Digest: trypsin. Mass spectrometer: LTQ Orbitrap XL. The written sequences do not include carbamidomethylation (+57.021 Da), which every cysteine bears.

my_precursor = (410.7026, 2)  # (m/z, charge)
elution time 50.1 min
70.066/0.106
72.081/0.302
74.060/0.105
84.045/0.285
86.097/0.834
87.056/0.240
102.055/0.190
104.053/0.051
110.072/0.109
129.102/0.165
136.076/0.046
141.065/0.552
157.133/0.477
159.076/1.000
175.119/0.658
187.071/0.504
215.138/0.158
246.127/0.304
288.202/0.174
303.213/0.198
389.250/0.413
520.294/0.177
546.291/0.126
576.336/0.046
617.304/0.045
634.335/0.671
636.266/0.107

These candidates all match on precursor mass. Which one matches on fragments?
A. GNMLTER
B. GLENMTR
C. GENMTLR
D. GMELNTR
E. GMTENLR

It is C, GENMTLR. Count the b and y ions that match: 1 for A, 1 for B, 6 for C, 1 for D and 2 for E.

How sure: high, 99%
Labelled peaks: {"a2": 159.076, "immonium L/I": 86.097, "y5": 634.335, "y1": 175.119, "b2": 187.071, "y3": 389.250, "immonium E-H2O": 84.045, "immonium N": 87.056, "immonium E": 102.055, "y4": 520.294, "y2": 288.202, "internal TL": 215.138, "immonium T": 74.060, "immonium M": 104.053, "y5-NH3": 617.304}